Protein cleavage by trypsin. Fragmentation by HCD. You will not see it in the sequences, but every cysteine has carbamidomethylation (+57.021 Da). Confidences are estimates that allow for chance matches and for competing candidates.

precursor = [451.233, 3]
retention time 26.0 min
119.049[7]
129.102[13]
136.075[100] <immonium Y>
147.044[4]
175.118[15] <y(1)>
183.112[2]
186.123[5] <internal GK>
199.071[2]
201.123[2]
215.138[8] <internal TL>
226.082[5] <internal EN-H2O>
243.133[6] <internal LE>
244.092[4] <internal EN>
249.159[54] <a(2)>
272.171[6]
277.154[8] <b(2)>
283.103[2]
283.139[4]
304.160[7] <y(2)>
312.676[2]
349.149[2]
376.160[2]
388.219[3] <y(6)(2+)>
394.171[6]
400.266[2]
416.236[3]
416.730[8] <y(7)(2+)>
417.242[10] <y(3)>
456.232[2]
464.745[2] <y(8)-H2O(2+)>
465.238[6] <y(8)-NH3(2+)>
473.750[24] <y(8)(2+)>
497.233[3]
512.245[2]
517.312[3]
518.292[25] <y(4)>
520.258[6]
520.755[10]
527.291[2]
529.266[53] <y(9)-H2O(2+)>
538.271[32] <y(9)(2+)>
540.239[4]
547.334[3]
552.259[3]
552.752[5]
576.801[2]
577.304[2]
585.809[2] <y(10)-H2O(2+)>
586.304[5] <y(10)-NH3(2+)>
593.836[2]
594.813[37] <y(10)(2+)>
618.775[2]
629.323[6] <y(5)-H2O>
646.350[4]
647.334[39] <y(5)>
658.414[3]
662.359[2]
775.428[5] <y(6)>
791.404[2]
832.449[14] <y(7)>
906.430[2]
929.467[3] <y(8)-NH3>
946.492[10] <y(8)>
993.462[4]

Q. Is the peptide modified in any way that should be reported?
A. Yes, it has deamidation on Q10.

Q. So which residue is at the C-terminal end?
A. Arginine (R).

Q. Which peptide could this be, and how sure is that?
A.
  YLENGKETLQ(+0.98)R (confidence 0.99)

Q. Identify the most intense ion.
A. For m/z 136.075, the assignment is immonium Y: the immonium ion of tyrosine.

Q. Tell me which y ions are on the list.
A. y1, y2, y3, y4, y5, y6, y7, y8, y9 and y10.

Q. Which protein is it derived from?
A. HLA class I histocompatibility antigen, A alpha chain (HLA-A, P04439), residues 195 to 205 (other genes whose proteins hold it: 3).